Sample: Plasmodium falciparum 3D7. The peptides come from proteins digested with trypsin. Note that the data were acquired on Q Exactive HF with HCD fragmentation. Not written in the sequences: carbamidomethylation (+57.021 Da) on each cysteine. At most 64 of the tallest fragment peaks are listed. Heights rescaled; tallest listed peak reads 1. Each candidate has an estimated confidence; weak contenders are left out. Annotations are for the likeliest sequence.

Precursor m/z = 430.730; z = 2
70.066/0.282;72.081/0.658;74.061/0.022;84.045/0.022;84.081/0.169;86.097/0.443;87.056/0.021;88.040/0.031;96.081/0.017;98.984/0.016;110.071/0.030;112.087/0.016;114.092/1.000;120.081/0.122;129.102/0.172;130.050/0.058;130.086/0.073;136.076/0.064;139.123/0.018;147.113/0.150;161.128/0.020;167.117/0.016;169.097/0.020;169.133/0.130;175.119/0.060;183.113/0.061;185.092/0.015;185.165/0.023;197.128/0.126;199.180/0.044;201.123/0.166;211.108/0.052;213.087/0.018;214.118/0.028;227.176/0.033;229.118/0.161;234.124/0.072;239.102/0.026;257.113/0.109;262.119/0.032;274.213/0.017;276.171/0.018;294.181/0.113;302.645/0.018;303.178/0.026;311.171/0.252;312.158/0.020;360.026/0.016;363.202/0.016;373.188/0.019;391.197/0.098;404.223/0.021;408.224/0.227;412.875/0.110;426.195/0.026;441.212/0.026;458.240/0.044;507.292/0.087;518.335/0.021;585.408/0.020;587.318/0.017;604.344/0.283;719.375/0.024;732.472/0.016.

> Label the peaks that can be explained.
y1 +K at 147.113 | y2 +F at 294.181 | y3 +N at 408.224 | y4 +V at 507.292 | y5 +P at 604.344 | y6 +D at 719.375 | b2 +[Acetyl]-VD at 257.113 | y1-H2O at 129.102 | y1-NH3 at 130.086 | y2-H2O at 276.171 | y3-NH3 at 391.197 | y5-NH3 at 587.318 | b2-H2O at 239.102 | a1 at 114.092 | a2 at 229.118 | internal PV-CO at 169.133 | internal DP-CO at 185.092 | internal PV at 197.128 | internal DP at 213.087 | internal VN at 214.118 | internal NF-CO at 234.124 | internal NF at 262.119 | internal PVN at 311.171 | internal DPVN at 426.195 | internal PVNF at 458.240 | imm(P) at 70.066 | imm(V) at 72.081 | imm(K-NH3) at 84.081 | imm(N) at 87.056 | imm(D) at 88.040 | imm(F) at 120.081

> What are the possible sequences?
  [Acetyl]-VDPVNFK - 90%